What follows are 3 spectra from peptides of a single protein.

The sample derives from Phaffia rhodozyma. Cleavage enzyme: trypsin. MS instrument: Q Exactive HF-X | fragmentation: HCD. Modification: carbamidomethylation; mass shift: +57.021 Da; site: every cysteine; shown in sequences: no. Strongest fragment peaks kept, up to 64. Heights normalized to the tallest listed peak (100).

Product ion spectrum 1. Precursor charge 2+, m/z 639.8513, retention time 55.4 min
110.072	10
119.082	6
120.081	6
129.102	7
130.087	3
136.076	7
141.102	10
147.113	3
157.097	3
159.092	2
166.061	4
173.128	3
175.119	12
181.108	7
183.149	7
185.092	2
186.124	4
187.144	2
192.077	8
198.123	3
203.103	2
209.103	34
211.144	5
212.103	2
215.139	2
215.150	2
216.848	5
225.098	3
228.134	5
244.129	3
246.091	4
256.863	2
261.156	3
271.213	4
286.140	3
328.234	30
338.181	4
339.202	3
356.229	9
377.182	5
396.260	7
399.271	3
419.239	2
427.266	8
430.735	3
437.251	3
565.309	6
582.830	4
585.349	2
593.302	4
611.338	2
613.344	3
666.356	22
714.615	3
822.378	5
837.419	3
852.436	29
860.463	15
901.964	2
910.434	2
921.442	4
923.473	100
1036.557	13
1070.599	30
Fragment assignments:
- 175.119: y1
- 338.181: y2
- 437.251: y3
- 565.309: y4
- 666.356: y5
- 852.436: y6
- 923.473: y7
- 1036.557: y8
- 356.229: b2
- 427.266: b3
- 613.344: b4
- 419.239: y3-H2O
- 339.202: b2-NH3
- 215.150: a1
- 328.234: a2
- 399.271: a3
- 585.349: a4
- 228.134: QV internal
- 136.076: imm Y
- 159.092: imm W
Potential peptides:
1. K[+114.0429]IAWTQVYR, probability 99%

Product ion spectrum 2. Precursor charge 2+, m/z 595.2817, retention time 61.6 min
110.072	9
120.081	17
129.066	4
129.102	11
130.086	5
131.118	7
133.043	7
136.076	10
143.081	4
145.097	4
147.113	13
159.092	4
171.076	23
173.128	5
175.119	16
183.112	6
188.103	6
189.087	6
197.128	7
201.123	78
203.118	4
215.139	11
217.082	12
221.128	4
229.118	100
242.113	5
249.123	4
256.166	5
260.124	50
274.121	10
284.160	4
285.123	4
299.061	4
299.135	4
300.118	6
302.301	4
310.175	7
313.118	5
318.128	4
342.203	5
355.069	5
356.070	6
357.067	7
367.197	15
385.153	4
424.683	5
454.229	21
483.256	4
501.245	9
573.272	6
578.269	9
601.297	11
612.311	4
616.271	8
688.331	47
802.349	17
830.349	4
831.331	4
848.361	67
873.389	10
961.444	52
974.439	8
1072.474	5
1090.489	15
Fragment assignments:
- 147.113: y1
- 310.175: y2
- 367.197: y3
- 454.229: y4
- 601.297: y5
- 688.331: y6
- 848.361: y7
- 424.683: y7 2+
- 961.444: y8
- 1090.489: y9
- 229.118: b2
- 342.203: b3
- 129.102: y1-H2O
- 130.086: y1-NH3
- 830.349: y7-H2O
- 831.331: y7-NH3
- 1072.474: y9-H2O
- 201.123: a2
- 274.121: IC internal
- 120.081: imm F
- 133.043: imm C(cam)
- 136.076: imm Y
Potential peptides:
1. VEICSFSGYK, probability 99%
Apparently also in the isolation window: TDTAWDYYR (2+, m/z 595.76): y1 175.119, b2 217.082, b3 318.128, y3 501.245, y4 616.271, y5 802.349, y6 873.389, y7 974.439

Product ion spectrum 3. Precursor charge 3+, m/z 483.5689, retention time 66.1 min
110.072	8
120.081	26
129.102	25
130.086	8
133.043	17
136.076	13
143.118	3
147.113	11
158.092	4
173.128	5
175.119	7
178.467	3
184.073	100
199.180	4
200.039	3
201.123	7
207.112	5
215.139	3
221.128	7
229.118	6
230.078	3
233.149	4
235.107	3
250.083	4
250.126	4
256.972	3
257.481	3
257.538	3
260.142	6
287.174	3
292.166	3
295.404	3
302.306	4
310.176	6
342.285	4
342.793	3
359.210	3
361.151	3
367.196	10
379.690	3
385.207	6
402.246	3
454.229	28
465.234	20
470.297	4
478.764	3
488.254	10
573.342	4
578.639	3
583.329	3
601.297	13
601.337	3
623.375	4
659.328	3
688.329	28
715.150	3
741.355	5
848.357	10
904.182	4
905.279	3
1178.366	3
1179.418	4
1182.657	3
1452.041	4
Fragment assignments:
- 147.113: y1
- 310.176: y2
- 367.196: y3
- 454.229: y4
- 601.297: y5
- 688.329: y6
- 848.357: y7
- 659.328: y11 2+
- 260.142: b2
- 359.210: b3
- 488.254: b4
- 601.337: b5
- 129.102: y1-H2O
- 130.086: y1-NH3
- 583.329: b5-H2O
- 292.166: b5-H2O 2+
- 573.342: a5
- 361.151: ICS internal
- 470.297: KVEI internal
- 120.081: imm F
- 133.043: imm C(cam)
- 136.076: imm Y
Potential peptides:
1. MKVEICSFSGYK, probability 99%

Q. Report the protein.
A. Ribosome biogenesis protein RLP24 (A0A0F7SGX5).

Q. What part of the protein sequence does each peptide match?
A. MKVEICSFSGYK (1-12), VEICSFSGYK (3-12), KIAWTQVYR (48-56).

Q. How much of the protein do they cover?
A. They cover 21 of 146 residues (14%).